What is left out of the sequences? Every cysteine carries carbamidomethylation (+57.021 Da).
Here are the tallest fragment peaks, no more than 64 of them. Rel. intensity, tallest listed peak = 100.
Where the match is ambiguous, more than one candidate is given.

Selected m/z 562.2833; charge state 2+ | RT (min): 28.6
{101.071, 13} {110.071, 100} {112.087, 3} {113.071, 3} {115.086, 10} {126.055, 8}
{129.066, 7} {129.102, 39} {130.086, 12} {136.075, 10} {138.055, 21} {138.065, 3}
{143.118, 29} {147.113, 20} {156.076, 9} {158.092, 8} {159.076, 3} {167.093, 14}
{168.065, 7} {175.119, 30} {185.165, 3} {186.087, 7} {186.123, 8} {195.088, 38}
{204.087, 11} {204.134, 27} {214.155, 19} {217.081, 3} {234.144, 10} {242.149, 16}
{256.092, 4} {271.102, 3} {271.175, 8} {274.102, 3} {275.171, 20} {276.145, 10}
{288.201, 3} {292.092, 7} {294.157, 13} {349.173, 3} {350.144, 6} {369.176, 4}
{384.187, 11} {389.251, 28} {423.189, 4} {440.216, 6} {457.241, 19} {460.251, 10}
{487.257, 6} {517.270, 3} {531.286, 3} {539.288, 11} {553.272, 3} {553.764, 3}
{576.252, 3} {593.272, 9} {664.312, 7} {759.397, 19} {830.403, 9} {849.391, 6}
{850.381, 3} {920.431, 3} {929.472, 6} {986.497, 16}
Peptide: HGVNNAAGQAGK (confidence 99%)
Modified residues: none
Calculated mass: 1122.5530 Da
Bond coverage: 8 of 11
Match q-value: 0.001
Protein: Isoform 2 of Suprabasin (SBSN, Q6UWP8-2)
Taxon: Homo sapiens
Termini: one end was not made by the enzyme
Stretches of unproven order: N4-A6, G8-Q9
Labelled peaks: 101.071 immonium Q; 110.071 immonium H; 129.066 AG internal; 129.102 y1-H2O; 130.086 y1-NH3; 147.113 y1; 158.092 NA-CO internal; 167.093 a2; 186.087 NA internal; 186.123 y2-H2O; 195.088 b2; 204.134 y2; 275.171 y3; 276.145 b3-H2O; 294.157 b3; 460.251 y5; 531.286 y6; 553.272 prec-H2O^2; 553.764 prec-NH3^2; 576.252 b6-NH3; 593.272 b6; 664.312 b7; 830.403 y9; 849.391 b9; 920.431 b10; 929.472 y10; 986.497 y11

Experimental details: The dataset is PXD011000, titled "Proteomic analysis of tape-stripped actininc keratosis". Sample source (organism): Homo sapiens. Conditions of this sample: material: skin stratum corneum (tape strip); clinical group: actinic keratosis lesion. Proteolysis: trypsin. Spectra were recorded on Q Exactive using HCD fragmentation.